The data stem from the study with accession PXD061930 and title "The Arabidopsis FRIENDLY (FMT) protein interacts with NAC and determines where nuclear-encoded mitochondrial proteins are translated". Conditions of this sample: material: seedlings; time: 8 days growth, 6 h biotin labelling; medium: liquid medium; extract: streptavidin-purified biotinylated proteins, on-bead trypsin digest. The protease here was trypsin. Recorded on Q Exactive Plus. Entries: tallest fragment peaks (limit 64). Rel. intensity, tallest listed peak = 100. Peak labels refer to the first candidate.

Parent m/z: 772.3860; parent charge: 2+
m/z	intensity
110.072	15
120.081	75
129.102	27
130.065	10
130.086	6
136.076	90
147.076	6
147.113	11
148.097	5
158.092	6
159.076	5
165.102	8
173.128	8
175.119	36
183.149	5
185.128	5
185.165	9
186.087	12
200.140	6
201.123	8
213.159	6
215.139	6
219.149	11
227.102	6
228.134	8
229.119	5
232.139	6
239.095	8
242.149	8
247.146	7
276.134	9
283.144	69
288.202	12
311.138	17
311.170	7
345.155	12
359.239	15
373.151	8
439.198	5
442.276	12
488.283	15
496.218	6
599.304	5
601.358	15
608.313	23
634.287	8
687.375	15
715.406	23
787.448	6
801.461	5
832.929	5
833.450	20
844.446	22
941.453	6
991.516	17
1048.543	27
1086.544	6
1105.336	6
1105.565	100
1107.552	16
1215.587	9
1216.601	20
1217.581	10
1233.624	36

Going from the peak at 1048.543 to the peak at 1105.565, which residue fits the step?
The spacing comes out at 57.022. That corresponds to glycine (G), residue mass 57.021.

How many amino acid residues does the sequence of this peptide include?
The peptide has 13 residues.

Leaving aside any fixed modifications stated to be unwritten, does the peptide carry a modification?
No, none to report.

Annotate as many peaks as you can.
175.119 is y1, 288.202 is y2, 359.239 is y3, 488.283 is y4, 601.358 is y5, 715.406 is y6, 844.446 is y7, 991.516 is y8, 1048.543 is y9, 1105.565 is y10, 1233.624 is y11, 311.138 is b2, 439.198 is b3, 496.218 is b4, 158.092 is y1-NH3, 1216.601 is y11-NH3, 608.313 is y11-H2O++, 283.144 is a2, 185.128 is int AI, 186.087 is int QG, 200.140 is int NL-CO, 228.134 is int NL, 276.134 is int FQ, 120.081 is F immonium, 136.076 is Y immonium

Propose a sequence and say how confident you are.
YFQGGFENLEAIR
Match confidence: 90%

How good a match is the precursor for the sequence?
The theoretical m/z is 772.3806, which gives an error of +7.0 ppm.